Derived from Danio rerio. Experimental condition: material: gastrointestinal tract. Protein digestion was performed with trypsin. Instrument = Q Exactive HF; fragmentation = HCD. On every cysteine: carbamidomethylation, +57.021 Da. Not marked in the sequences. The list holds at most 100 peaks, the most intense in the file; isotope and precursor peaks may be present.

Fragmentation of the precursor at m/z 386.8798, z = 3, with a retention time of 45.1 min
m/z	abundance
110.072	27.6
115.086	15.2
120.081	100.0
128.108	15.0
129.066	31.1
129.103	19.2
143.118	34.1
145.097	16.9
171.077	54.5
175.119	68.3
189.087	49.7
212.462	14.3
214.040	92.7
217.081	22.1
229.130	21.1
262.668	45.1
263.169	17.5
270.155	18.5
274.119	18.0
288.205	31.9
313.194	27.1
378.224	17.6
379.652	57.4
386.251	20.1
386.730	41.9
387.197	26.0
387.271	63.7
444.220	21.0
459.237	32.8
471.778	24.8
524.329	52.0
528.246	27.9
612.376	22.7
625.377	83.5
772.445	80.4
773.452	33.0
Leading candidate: TDGLFTHVLR (99%)
Modifications: none; Chemical formula: C52H83N15O15; Theoretical neutral mass: 1157.6193 Da; Matched intensity: 49%; Backbone bonds with an ion: 6 of 9; Cleavage: one end was not made by the enzyme; Order taken from the database: T1-D2, G3-L4, H7-V8
Ions assigned: 175.119 y1, 288.205 y2, 524.329 y4, 262.668 y4++, 625.377 y5, 313.194 y5++, 772.445 y6, 471.778 y8++, 217.081 b2, 189.087 a2, 110.072 imm H, 120.081 imm F, 263.169 y4++ isotope, 773.452 y6 isotope